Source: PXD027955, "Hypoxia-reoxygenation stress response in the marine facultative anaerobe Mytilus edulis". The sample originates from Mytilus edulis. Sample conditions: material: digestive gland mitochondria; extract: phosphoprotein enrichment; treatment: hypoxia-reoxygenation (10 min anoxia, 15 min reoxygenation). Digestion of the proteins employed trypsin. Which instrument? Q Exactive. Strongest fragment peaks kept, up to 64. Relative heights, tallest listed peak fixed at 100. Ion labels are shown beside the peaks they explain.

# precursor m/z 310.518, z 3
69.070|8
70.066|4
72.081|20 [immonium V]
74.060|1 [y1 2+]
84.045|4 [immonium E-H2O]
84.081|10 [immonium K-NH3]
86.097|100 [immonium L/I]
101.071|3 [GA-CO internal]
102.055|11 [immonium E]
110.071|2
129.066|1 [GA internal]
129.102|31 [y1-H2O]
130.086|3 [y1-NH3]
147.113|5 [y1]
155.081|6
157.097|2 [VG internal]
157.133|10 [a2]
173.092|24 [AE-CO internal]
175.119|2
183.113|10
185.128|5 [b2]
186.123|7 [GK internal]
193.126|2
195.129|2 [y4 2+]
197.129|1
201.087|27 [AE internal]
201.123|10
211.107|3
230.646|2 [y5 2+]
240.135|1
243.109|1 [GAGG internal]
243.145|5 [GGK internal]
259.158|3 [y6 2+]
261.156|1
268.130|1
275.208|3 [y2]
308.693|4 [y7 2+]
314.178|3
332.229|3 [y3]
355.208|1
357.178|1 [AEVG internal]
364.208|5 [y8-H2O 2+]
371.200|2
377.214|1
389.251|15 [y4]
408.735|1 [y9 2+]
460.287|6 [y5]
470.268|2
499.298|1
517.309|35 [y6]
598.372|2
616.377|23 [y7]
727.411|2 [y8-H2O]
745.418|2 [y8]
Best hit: IAEVGAGGKK - 0.99
Modifications: none; Elemental formula: C40H72N12O13; Theoretical neutral mass: 928.5342 Da; Cleavages seen: 9 of 9; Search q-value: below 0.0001; Species: Mytilus edulis; Observed mass: 928.532 Da; Stretches of unproven order: none